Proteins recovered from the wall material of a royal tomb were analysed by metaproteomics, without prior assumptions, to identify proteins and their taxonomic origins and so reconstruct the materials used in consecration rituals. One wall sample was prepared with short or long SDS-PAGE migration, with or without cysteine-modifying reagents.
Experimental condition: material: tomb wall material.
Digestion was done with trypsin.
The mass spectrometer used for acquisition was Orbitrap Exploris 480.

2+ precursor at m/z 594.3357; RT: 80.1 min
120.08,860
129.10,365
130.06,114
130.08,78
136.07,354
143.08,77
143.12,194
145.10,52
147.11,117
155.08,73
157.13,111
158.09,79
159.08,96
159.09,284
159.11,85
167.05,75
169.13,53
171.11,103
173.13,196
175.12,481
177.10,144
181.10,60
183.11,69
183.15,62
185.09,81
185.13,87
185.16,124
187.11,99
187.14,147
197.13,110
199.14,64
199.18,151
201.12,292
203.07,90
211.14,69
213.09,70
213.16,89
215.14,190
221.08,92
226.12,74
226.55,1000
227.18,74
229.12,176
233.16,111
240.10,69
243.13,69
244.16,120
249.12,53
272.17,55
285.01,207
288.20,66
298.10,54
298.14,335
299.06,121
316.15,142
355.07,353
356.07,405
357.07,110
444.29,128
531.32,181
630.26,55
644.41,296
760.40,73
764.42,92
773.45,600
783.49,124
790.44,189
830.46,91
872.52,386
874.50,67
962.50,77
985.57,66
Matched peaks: 158.09 = y(1)-17 | 175.12 = y(1) | 203.07 = b(2) | 288.20 = y(2) | 298.14 = b(3)-18 | 316.15 = b(3) | 444.29 = y(4) | 531.32 = y(5) | 644.41 = y(6) | 773.45 = y(7) | 872.52 = y(8)
Ranking:
1. DSLVELSGVLR (99%)
Modifications: none; Calculated mass: 1186.6558 Da; Mass error: +0.9 ppm; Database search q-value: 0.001